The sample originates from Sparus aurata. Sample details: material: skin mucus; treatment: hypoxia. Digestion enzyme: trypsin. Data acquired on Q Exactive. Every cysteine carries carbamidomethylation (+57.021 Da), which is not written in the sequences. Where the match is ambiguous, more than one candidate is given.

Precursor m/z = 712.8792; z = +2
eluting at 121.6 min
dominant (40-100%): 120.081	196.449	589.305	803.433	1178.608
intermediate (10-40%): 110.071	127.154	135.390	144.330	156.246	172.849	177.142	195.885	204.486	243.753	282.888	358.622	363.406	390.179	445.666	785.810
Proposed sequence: VFFDITIGGAATGR
Estimated confidence: 60%
Could also be: none in contention
Peak assignments:
* 803.433 = y(9)
* 120.081 = immonium F
* 589.305 = y(7)
* 1178.608 = y(12)